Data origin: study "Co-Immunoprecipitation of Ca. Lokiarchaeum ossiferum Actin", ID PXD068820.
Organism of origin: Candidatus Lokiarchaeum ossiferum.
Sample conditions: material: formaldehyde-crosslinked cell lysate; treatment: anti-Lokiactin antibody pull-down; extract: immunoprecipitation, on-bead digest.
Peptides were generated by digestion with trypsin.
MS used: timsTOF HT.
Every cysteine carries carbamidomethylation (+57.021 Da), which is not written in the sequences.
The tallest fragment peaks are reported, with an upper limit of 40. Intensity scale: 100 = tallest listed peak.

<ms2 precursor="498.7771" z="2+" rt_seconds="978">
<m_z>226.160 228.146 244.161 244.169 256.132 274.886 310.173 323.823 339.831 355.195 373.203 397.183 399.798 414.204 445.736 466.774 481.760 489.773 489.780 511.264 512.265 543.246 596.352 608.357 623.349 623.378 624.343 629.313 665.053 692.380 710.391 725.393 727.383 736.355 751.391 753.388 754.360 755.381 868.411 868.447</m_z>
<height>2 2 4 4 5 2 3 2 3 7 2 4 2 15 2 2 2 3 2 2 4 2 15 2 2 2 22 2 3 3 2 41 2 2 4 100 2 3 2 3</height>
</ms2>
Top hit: ARGQ[+0.9840]PLEPK
Confidence: high
PTMs: deamidation on Q4
Precursor error: -0.3 ppm
Share of listed intensity explained: 79%
Marked peaks: 228.146 [b2], 244.169 [y2], 256.132 [b5^2+], 355.195 [y3-18], 373.203 [y3], 397.183 [b4-17], 414.204 [b4], 489.773 [parent-18^2+], 511.264 [b5], 596.352 [a6], 624.343 [b6], 725.393 [a7], 736.355 [b7-17], 751.391 [y7-18], 753.388 [b7]